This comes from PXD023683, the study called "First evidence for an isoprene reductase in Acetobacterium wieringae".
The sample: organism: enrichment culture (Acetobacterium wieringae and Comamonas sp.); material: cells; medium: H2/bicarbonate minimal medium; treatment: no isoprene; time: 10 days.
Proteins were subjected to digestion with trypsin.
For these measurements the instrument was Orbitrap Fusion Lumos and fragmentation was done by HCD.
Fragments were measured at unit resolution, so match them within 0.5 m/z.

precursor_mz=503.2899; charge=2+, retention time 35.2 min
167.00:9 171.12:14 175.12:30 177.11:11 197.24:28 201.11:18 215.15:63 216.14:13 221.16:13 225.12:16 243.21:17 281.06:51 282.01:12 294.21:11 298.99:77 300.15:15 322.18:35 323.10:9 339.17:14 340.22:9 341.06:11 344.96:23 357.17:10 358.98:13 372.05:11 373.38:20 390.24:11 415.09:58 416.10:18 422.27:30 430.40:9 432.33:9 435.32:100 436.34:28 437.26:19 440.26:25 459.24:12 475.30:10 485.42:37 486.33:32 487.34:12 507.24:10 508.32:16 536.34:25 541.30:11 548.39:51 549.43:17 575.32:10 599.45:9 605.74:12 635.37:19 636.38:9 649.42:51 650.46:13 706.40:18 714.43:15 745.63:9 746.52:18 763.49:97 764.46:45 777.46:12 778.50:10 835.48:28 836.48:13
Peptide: ELNTIIFR
Est. probability: 0.99
Monoisotopic mass: 1004.5655 Da | Explained intensity: 41% | Measured neutral mass: 1004.565 Da | Stretches of unproven order: E1-L2
Fragment matches: 175.12 y1, 215.15 a2, 225.12 b2-18, 243.21 b2, 322.18 y2, 339.17 b3-18, 357.17 b3, 435.32 y3, 436.34 y3 isotope, 440.26 b4-18, 548.39 y4, 549.43 y4 isotope, 649.42 y5, 650.46 y5 isotope, 763.49 y6, 764.46 y6 isotope